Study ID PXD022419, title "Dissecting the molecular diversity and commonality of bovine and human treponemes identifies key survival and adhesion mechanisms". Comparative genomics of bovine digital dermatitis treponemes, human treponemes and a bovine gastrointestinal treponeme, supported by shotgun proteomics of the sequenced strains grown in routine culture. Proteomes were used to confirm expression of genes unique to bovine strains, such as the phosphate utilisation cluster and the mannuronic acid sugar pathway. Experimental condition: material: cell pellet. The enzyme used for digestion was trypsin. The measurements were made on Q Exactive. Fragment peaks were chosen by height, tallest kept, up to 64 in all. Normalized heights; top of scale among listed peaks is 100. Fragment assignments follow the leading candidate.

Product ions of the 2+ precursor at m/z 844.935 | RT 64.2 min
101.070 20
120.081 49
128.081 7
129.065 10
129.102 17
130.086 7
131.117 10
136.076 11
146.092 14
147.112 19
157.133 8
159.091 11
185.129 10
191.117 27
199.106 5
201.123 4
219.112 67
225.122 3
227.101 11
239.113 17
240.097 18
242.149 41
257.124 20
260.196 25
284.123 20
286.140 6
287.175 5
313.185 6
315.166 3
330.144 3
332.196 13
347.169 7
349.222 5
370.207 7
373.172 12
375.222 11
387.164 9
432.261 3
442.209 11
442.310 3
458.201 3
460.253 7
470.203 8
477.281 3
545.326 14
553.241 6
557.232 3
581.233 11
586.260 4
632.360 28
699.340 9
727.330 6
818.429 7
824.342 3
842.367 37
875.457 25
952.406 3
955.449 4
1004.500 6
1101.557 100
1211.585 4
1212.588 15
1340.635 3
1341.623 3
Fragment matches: 147.112 = y1+ | 260.196 = y2+ | 375.222 = y3+ | 545.326 = y5+ | 632.360 = y6+ | 818.429 = y7+ | 875.457 = y8+ | 1004.500 = y9+ | 1101.557 = y10+ | 219.112 = b2+ | 332.196 = b3+ | 460.253 = b4+ | 129.102 = y1-H2O+ | 130.086 = y1-NH3+ | 1212.588 = y11-NH3+ | 1340.635 = y12-NH3+ | 191.117 = a2+ | 432.261 = a4+ | 157.133 = internal AI-CO | 185.129 = internal AI | 199.106 = internal PE-CO | 227.101 = internal PE | 242.149 = internal IQ | 257.124 = internal QQ | 284.123 = internal PEG | 286.140 = internal GID | 313.185 = internal AIQ | 370.207 = internal IQQ | 373.172 = internal SGID | 470.203 = internal PEGW | 557.232 = internal PEGWS | 101.070 = imm(Q) | 120.081 = imm(F) | 159.091 = imm(W)
Leading candidate: FAIQQPEGWSGIDIK
Estimated confidence: 99%
Modified residues: none
Monoisotopic mass: 1687.8570 Da
Matched intensity: 73%
Order taken from the database: F1-A2, G11-I12